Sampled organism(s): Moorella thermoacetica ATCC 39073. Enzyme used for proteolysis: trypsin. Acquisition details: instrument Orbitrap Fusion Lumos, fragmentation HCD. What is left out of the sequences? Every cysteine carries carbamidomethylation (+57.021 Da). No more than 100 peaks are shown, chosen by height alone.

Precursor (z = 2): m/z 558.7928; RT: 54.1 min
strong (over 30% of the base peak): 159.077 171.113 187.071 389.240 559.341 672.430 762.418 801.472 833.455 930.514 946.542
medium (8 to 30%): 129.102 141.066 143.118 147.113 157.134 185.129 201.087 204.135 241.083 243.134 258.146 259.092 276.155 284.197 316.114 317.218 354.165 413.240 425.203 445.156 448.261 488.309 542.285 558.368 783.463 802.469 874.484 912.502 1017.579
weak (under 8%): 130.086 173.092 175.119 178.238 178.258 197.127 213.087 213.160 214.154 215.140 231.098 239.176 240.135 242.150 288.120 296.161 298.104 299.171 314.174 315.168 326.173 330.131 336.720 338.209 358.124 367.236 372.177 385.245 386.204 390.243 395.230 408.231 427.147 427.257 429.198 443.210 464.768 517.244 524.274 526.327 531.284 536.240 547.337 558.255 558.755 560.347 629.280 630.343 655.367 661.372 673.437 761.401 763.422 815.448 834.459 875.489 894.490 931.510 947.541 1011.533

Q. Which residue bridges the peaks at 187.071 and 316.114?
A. The gap is 129.043, which matches glutamate (E), residue mass 129.043.

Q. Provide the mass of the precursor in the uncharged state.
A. The neutral mass is 1115.571 Da, from (m/z − 1.00728) × 2.

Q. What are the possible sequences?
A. DAEEIAVLEK [almost certain]

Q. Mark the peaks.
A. [(147.11, "y1"), (276.16, "y2"), (389.24, "y3"), (488.31, "y4"), (672.43, "y6"), (336.72, "y6²⁺"), (801.47, "y7"), (930.51, "y8"), (187.07, "b2"), (316.11, "b3"), (445.16, "b4"), (629.28, "b6"), (129.10, "y1-H2O"), (130.09, "y1-NH3"), (258.15, "y2-H2O"), (783.46, "y7-H2O"), (912.50, "y8-H2O"), (298.10, "b3-H2O"), (427.15, "b4-H2O"), (159.08, "a2"), (288.12, "a3"), (143.12, "int AV-CO"), (157.13, "int IA-CO"), (171.11, "int AV"), (173.09, "int AE-CO"), (185.13, "int IA"), (201.09, "int AE"), (213.16, "int VL"), (215.14, "int EI-CO"), (231.10, "int EE-CO"), (241.08, "int EE-H2O"), (243.13, "int EI"), (259.09, "int EE"), (284.20, "int IAV"), (296.16, "int EIA-H2O"), (314.17, "int EIA"), (330.13, "int AEE"), (354.17, "int EEI-H2O"), (372.18, "int EEI"), (413.24, "int EIAV"), (390.24, "y3 iso1"), (673.44, "y6 iso1"), (802.47, "y7 iso1"), (931.51, "y8 iso1")]

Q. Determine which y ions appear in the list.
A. y1, y2, y3, y4, y6, y7 and y8.